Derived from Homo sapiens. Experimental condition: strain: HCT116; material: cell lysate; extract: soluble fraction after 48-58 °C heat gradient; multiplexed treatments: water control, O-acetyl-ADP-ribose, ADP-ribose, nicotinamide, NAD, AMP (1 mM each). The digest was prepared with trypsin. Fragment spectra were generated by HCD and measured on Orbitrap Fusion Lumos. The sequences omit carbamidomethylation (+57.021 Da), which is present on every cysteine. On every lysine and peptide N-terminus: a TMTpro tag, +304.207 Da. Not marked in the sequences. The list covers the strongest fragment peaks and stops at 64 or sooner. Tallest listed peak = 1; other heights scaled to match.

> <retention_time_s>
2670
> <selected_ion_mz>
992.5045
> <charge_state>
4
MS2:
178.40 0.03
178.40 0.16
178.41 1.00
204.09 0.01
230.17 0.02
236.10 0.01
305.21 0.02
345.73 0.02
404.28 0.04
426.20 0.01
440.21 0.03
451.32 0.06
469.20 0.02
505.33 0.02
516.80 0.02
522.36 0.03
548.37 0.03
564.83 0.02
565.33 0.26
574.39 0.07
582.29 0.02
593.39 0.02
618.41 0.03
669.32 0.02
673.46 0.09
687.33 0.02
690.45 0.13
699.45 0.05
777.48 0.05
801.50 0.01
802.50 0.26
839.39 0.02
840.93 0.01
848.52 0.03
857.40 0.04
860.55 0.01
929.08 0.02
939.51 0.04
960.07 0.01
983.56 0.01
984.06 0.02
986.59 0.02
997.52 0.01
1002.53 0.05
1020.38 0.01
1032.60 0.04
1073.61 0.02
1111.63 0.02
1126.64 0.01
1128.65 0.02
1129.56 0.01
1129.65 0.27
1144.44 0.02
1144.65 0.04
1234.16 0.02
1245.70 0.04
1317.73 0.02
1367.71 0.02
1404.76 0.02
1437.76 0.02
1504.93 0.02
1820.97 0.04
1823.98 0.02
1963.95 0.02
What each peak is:
y1+	451.32
y2+	522.36
y3+	593.39
y4+	690.45
y4++	345.73
y5+	777.48
y6+	848.52
y8+	1032.60
y8++	516.80
y9+	1129.65
y9++	565.33
y11+	1317.73
y12+	1404.76
y19++	1002.53
b1+	404.28
b3+	574.39
b4+	673.46
b5+	802.50
b7+	986.59
b8+	1073.61
b9+	1144.65
b10+	1245.70
b18+	1963.95
y2-NH3+	505.33
y9-H2O+	1111.63
b9-H2O+	1126.64
PPSAS internal	440.21
tag ion	305.21
Proposed peptide: VGIVEPSSATSGDSDDAAPSGSGTLSSTPPSASPAAK
Estimated probability: 0.99
Chemical formula: C154[13C]14H274N40[15N]4O65
Theoretical neutral mass: 3965.9839 Da
Error: +1.3 ppm
Bond coverage: 19 of 36
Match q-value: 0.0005
From protein: Phosphofurin acidic cluster sorting protein 2 (PACS2, Q86VP3)
Protein positions: 681-717
Precursor neutral mass: 3965.989 Da